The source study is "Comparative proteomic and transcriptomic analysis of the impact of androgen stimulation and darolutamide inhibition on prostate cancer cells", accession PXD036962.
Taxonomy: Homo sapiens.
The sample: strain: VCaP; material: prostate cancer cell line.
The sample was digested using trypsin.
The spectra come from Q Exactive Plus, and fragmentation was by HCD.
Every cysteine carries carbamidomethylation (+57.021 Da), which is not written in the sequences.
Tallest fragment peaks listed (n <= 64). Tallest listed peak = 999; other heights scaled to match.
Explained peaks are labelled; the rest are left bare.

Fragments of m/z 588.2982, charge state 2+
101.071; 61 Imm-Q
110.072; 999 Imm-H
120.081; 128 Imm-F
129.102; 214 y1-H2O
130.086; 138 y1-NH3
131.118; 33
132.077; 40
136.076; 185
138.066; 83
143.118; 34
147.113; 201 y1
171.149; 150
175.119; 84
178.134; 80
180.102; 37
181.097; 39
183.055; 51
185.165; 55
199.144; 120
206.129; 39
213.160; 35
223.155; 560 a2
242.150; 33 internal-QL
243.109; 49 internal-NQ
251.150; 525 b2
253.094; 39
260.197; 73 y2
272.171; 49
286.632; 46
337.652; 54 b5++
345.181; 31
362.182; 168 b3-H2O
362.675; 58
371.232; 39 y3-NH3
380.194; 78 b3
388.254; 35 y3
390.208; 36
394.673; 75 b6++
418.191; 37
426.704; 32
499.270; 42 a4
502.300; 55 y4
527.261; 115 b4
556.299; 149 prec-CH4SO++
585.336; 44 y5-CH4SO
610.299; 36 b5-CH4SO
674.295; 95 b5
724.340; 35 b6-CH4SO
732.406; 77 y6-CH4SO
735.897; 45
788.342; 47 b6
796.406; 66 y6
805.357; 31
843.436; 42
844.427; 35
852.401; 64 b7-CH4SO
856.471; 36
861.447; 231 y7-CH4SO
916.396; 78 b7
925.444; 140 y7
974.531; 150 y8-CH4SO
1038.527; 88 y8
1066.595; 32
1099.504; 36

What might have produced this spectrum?
HLEFM(ox)NQLK (prob. 0.99)

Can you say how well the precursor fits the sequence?
We calculate m/z 588.2975, so the error is +1.2 ppm.

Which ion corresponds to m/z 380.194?
The peak at m/z 380.194 is the ion b3, which here means the first 3 residues (HLE), charge 1+.